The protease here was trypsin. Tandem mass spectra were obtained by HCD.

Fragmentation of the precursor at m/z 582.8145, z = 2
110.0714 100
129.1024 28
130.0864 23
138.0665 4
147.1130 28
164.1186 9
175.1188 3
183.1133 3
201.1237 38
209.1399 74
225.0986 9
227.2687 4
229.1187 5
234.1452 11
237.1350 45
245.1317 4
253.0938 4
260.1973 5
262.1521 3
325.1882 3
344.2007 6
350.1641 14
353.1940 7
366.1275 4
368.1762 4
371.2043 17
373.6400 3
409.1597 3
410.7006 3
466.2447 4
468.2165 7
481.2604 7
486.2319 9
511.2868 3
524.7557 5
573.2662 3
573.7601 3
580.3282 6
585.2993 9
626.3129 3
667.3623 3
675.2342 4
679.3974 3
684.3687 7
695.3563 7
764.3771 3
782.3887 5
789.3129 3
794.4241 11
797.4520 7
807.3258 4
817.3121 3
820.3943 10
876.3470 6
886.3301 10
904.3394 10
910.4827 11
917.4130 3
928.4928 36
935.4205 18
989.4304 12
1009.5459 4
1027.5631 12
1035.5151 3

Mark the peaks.
ion	m/z
y(1) +K	147.1130
y(2) +S	234.1452
y(3) +H	371.2043
y(4) +D	486.2319
y(5) +V	585.2993
y(6) +V	684.3687
y(7) +L	797.4520
y(8) +M	928.4928
y(9) +V	1027.5631
b(2) +HV	237.1350
b(3) +M	368.1762
b(4) +L	481.2604
b(5) +V	580.3282
b(6) +V	679.3974
b(7) +D	794.4241
b(8)++ +H	466.2447
y(1)-H2O	129.1024
y(1)-NH3	130.0864
y(3)-H2O	353.1940
y(4)-H2O	468.2165
y(8)-H2O	910.4827
y(9)-H2O	1009.5459
b(3)-H2O	350.1641
a(2)	209.1399
int(HS)	225.0986
int(ML)	245.1317
int(DH)	253.0938
int(VML)	344.2007
immonium H	110.0714

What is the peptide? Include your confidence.
HVMLVVDHSK, high

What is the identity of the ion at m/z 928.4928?
That's y(8) at m/z 928.4928, in other words the last 8 residues (MLVVDHSK), charge 1+.